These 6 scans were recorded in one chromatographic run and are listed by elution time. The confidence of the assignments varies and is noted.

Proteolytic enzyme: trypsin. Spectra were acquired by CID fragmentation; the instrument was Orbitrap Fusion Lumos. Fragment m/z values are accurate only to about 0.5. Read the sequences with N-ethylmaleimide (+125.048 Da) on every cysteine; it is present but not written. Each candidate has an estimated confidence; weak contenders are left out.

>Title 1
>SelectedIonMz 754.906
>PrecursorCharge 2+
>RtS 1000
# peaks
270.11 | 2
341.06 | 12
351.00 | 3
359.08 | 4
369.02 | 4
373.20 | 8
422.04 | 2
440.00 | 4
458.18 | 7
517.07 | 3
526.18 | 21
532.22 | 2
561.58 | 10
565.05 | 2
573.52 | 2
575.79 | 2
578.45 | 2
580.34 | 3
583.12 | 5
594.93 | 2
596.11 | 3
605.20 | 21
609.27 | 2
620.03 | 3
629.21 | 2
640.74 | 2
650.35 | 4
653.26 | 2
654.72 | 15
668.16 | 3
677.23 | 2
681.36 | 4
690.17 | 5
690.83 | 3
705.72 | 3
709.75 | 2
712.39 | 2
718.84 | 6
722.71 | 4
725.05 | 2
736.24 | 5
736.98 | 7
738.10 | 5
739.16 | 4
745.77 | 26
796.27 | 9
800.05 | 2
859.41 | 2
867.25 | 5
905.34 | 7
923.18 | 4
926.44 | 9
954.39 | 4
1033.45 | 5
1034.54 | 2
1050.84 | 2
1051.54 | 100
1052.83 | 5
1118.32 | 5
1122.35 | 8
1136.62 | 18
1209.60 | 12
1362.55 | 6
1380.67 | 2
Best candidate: EAVSAPSAGRPLPEK
ID confidence: confident, 99%
Modifications: none; Chemical formula: C65H109N19O22; Monoisotopic mass: 1507.7995 Da; Matched intensity: 66%; Backbone bonds with an ion: 9 of 14; Precursor neutral mass: 1507.797 Da; Order not shown by the fragments: E1-A2, S7-A8, G9-R10, P11-L12, P13-E14
Identified fragments:
- 359.08: a4
- 369.02: b4-H2O
- 373.20: y3
- 458.18: b5
- 526.18: y10++
- 561.58: y11++
- 583.12: y5
- 605.20: y12++
- 654.72: y13++
- 745.77: precursor-H2O++
- 796.27: y7
- 926.44: b10
- 954.39: y9
- 1033.45: y10-H2O
- 1051.54: y10
- 1122.35: y11
- 1136.62: b12
- 1209.60: y12
- 1362.55: b14

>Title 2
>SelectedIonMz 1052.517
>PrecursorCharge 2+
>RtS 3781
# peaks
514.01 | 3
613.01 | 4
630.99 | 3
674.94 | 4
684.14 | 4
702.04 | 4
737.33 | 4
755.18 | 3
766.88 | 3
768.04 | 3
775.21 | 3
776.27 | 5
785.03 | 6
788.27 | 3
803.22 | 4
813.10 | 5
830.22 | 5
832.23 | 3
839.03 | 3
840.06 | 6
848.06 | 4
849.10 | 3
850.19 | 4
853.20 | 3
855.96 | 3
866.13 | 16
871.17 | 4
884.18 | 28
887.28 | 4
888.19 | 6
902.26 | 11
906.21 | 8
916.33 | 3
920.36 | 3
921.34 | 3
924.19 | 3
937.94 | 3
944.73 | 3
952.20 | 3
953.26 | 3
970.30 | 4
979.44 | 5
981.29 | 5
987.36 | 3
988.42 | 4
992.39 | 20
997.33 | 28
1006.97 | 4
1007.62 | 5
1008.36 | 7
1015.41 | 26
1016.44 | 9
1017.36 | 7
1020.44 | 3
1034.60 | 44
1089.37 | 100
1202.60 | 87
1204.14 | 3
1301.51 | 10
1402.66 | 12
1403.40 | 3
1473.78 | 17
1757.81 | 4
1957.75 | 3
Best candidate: unassigned
Precursor neutral mass: 2103.019 Da

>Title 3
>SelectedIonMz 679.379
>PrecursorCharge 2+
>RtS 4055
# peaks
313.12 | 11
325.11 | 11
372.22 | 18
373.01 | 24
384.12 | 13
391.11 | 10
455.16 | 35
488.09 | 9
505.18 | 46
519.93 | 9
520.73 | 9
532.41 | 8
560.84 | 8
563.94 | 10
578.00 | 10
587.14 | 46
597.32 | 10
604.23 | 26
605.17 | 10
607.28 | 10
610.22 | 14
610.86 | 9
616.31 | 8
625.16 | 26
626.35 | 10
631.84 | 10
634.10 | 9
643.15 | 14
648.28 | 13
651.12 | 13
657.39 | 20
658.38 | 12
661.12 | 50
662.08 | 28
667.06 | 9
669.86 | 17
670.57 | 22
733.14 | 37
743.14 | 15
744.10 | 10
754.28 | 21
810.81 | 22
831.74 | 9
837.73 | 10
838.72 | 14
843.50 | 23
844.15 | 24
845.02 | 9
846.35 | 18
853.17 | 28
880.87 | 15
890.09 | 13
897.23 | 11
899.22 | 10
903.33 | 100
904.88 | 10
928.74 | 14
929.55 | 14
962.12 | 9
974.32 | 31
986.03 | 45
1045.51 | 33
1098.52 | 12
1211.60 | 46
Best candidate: MLKIHMVNMIK
ID confidence: possible, 45%
Precursor neutral mass: 1356.743 Da
Identified fragments:
- 373.01: b3
- 391.11: y3
- 488.09: y4-NH3
- 505.18: y4
- 604.23: y5
- 670.57: precursor-H2O++
- 754.28: b6
- 1098.52: b9
- 1211.60: b10

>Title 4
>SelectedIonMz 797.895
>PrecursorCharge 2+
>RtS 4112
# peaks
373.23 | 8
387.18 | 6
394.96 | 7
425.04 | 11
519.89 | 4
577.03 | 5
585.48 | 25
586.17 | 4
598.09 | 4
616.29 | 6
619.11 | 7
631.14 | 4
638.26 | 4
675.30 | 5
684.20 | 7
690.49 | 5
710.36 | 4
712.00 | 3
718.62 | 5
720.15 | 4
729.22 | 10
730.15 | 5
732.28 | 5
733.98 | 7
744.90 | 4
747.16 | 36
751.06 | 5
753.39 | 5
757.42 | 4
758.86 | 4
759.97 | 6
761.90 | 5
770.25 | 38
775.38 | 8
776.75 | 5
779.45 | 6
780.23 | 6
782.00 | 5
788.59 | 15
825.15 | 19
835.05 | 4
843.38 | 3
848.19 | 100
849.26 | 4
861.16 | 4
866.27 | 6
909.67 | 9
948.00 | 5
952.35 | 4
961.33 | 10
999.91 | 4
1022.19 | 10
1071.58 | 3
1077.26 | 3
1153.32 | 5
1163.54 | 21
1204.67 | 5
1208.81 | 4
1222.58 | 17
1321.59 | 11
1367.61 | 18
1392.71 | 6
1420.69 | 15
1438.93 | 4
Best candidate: VQGFSDIPLNEYGR
ID confidence: probable, 95%
Modifications: none; Chemical formula: C71H107N19O23; Monoisotopic mass: 1593.7787 Da; Matched intensity: 45%; Backbone bonds with an ion: 9 of 13; Precursor neutral mass: 1593.775 Da; Order not shown by the fragments: V1-Q2, G3-F4, S5-D6, Y12-G13
Identified fragments:
- 394.96: y3
- 425.04: y7++
- 616.29: b6-H2O
- 638.26: y5
- 684.20: y12++
- 729.22: b7-H2O
- 747.16: b7
- 751.06: y6
- 788.59: precursor-H2O++
- 848.19: y7
- 849.26: y7 13C
- 961.33: y8
- 1071.58: b10
- 1163.54: y10
- 1367.61: y12
- 1420.69: b13

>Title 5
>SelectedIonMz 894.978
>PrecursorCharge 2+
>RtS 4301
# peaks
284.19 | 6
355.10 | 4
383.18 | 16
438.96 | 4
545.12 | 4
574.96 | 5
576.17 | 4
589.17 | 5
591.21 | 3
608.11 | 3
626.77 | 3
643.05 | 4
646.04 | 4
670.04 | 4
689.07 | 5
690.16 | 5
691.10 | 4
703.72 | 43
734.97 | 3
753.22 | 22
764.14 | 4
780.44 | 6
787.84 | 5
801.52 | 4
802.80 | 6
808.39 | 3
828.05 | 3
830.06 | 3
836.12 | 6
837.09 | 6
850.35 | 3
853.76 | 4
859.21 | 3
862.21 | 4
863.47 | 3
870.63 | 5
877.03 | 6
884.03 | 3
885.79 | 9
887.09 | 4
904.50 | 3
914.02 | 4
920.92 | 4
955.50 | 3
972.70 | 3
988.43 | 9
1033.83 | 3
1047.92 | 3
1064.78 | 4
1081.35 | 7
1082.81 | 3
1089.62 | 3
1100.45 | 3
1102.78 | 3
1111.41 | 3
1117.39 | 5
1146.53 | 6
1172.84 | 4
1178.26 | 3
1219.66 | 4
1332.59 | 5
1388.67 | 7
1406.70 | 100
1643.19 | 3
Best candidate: SPVVPYGTTGGLDTVAVR
ID confidence: confident, 99%
Modifications: none; Chemical formula: C79H129N21O26; Monoisotopic mass: 1787.9418 Da; Matched intensity: 51%; Backbone bonds with an ion: 5 of 17; Precursor neutral mass: 1787.941 Da; Order not shown by the fragments: S1-V3, P5-Y6, T9-R18
Identified fragments:
- 284.19: b3
- 355.10: a4
- 383.18: b4
- 703.72: y14++
- 753.22: y15++
- 885.79: precursor-H2O++
- 988.43: y10
- 1089.62: y11
- 1146.53: y12
- 1388.67: y14-H2O
- 1406.70: y14

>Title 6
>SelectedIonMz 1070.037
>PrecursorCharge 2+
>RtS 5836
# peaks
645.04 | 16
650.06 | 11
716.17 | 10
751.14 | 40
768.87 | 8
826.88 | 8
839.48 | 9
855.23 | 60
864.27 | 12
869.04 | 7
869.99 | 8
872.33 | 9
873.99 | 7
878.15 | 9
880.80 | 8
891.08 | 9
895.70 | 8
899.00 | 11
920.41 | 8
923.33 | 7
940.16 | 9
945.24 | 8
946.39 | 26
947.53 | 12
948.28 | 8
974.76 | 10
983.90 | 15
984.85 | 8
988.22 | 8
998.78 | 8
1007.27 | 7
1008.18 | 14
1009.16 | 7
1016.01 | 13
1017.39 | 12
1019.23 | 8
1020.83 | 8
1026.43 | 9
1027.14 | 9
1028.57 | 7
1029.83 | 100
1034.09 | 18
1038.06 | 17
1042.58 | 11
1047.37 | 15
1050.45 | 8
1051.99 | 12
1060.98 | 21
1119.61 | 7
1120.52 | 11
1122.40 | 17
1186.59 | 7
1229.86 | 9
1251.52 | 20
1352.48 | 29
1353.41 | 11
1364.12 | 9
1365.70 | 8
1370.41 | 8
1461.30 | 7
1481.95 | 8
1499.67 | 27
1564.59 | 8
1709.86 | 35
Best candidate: ATGLSPLFTENGSITFEQAR
ID confidence: confident, 99%
Modifications: none; Chemical formula: C94H147N25O32; Monoisotopic mass: 2138.0644 Da; Matched intensity: 39%; Backbone bonds with an ion: 11 of 19; Precursor neutral mass: 2138.059 Da; Order not shown by the fragments: A1-T2, G3-L4, P6-L7, G12-S13, F16-R20
Identified fragments:
- 650.06: y5
- 751.14: y6
- 855.23: y15++
- 864.27: y7
- 899.00: y16++
- 983.90: y18++
- 1008.18: y9
- 1009.16: y9 13C
- 1017.39: b10
- 1060.98: precursor-H2O++
- 1122.40: y10
- 1251.52: y11
- 1352.48: y12
- 1353.41: y12 13C
- 1370.41: b14-H2O
- 1499.67: y13
- 1709.86: y15